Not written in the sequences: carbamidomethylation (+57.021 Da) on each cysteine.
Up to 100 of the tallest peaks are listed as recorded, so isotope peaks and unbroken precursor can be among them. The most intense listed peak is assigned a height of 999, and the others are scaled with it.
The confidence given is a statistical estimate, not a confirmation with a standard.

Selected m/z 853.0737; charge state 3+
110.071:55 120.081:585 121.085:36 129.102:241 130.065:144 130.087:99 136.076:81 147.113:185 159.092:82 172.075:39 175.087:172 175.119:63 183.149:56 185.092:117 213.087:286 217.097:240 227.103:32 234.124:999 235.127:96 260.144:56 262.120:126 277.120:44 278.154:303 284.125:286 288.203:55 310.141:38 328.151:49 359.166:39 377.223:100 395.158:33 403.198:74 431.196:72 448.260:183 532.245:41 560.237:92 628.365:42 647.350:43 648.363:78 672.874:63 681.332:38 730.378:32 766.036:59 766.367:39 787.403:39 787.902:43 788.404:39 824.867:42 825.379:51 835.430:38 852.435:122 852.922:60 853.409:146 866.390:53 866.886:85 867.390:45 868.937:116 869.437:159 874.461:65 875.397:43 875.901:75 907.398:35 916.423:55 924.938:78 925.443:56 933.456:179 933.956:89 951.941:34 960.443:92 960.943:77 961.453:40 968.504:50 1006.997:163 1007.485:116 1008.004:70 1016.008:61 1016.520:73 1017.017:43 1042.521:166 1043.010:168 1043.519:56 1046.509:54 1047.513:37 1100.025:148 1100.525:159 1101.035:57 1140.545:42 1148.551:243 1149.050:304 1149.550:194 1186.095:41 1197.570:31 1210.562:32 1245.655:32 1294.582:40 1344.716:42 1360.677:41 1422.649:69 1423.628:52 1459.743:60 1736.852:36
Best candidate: NFPDAFEYNN(+0.98)VSRQPETVAVMK
Match confidence: high, 95%
Other possibilities: NFPDAFEYN(+0.98)NVSRQPETVAVMK, very low, 5%
Positional isomers that this scan does not fully resolve.
Theoretical neutral mass: 2556.1955 Da
Error: +1.5 ppm
Explained intensity: 68%
Bond coverage: 16 of 21
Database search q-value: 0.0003
From protein: Carboxypeptidase M (CPM, P14384)
Location: 155-176
Protein's organism: Homo sapiens
Residues the ladder does not order: N1-F2, S12-Q14, P15-E16, T17-V18
Identified fragments (top candidate): [(147.113, "y1"), (278.154, "y2"), (377.223, "y3"), (448.260, "y4"), (648.363, "y6"), (874.461, "y8"), (1245.655, "y11"), (1344.716, "y12"), (672.874, "y12^2"), (1459.743, "y13"), (730.378, "y13^2"), (787.403, "y14^2"), (1736.852, "y15"), (868.937, "y15^2"), (933.456, "y16^2"), (1006.997, "y17^2"), (1042.521, "y18^2"), (1100.025, "y19^2"), (1148.551, "y20^2"), (766.036, "y20^3"), (262.120, "b2"), (359.166, "b3"), (1140.545, "b20^2"), (129.102, "y1-H2O"), (130.087, "y1-NH3"), (260.144, "y2-H2O"), (924.938, "y16-NH3^2"), (234.124, "a2"), (185.092, "internal PD-CO"), (213.087, "internal PD"), (227.103, "internal PE"), (277.120, "internal FE"), (284.125, "internal PDA"), (310.141, "internal PET-H2O"), (328.151, "internal PET"), (431.196, "internal FPDA"), (560.237, "internal PDAFE"), (120.081, "imm F"), (136.076, "imm Y"), (121.085, "imm F M+1"), (235.127, "a2 M+1"), (766.367, "y20^3 M+1"), (787.902, "y14^2 M+1"), (788.404, "y14^2 M+2"), (869.437, "y15^2 M+1"), (925.443, "y16-NH3^2 M+1"), (933.956, "y16^2 M+1"), (1100.525, "y19^2 M+1"), (1101.035, "y19^2 M+2"), (1149.050, "y20^2 M+1"), (1149.550, "y20^2 M+2")]

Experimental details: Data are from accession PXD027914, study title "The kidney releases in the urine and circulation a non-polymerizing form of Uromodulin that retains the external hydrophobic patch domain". Sampled organism(s): Homo sapiens. Sample conditions: material: urine; method: Orbitrap Exploris 480, FAIMS 3 compensation voltages, 180 min gradient. The protease used was trypsin. For these spectra the fragmentation method was HCD.